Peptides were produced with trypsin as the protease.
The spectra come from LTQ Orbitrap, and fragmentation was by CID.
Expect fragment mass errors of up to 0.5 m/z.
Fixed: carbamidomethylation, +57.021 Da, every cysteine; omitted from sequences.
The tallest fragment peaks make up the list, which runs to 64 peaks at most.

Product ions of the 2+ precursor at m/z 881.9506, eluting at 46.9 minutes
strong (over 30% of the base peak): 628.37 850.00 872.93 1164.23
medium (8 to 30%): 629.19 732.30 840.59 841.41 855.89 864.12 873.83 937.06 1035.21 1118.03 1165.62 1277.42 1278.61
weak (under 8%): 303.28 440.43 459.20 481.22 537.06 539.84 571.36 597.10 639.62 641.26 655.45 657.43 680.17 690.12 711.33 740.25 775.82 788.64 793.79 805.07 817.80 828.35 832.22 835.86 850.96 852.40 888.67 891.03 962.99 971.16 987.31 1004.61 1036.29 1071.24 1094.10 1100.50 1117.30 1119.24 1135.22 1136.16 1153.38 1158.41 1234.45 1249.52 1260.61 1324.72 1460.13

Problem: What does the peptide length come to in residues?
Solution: A total of 16 residues.

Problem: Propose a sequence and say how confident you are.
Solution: {"EGLSVLEM(ox)FISTHGAR": "99%"}

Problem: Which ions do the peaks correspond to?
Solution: 628.37: y(6)+, 629.19: y(6)+ M+1, 732.30: y(13)++, 872.93: p-H2O++, 1035.21: y(9)+, 1036.29: y(9)+ M+1, 1117.30: b(10)-H2O+, 1135.22: b(10)+, 1164.23: y(10)+, 1277.42: y(11)+, 1278.61: y(11)+ M+1